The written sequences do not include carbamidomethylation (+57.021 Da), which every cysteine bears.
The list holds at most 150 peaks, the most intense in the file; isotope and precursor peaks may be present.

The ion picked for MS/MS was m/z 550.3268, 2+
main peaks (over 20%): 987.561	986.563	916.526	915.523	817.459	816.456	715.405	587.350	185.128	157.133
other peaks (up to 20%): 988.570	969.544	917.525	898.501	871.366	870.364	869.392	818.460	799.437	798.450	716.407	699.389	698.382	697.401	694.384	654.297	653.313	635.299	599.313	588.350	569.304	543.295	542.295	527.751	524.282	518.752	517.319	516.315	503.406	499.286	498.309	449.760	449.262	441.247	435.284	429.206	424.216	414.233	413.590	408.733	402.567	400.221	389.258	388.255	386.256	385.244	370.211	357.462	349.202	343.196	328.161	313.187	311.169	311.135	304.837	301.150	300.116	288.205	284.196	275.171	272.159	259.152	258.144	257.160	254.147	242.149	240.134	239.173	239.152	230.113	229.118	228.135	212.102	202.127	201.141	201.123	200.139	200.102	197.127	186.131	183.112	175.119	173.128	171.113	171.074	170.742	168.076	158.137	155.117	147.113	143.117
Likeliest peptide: IAVTQAQLQK
Estimated probability: 99%
Chemical formula: C48H86N14O15
Theoretical neutral mass: 1098.6397 Da
Cleavages seen: 9 of 9
Species: Bdellovibrio bacteriovorus
Residues whose order the peaks leave open: none
Peak annotations:
143.12 → int AV-CO
147.11 → y1
157.13 → a2
158.14 → a2 iso1
171.11 → int AV
173.13 → int VT-CO
183.11 → int VT-H2O
185.13 → b2
186.13 → b2 iso1
200.10 → int QA
201.12 → int VT
202.13 → int VT iso1
212.10 → int TQ-H2O
230.11 → int TQ
242.15 → int QL
254.15 → int AVT-H2O
257.16 → y2-H2O
258.14 → y2-NH3
272.16 → int AVT
275.17 → y2
284.20 → b3
301.15 → int TQA
313.19 → int AQL
328.16 → int QAQ
385.24 → b4
388.26 → y3
389.26 → y3 iso1
400.22 → y7-NH3(2+)
408.73 → y7(2+)
429.21 → int TQAQ
441.25 → int QAQL
449.26 → y8-H2O(2+)
449.76 → y8-H2O(2+) iso1
499.29 → y4-NH3
516.32 → y4
517.32 → y4 iso1
587.35 → y5
588.35 → y5 iso1
694.38 → b7-H2O
698.38 → y6-NH3
699.39 → y6-NH3 iso1
715.41 → y6
716.41 → y6 iso1
798.45 → y7-H2O
799.44 → y7-NH3
816.46 → y7
817.46 → y7 iso1
818.46 → y7 iso2
898.50 → y8-NH3
915.52 → y8
916.53 → y8 iso1
917.53 → y8 iso2
986.56 → y9
987.56 → y9 iso1
988.57 → y9 iso2

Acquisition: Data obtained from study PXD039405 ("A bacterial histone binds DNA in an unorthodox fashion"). Digestion of the proteins employed trypsin. Fragmentation technique: HCD.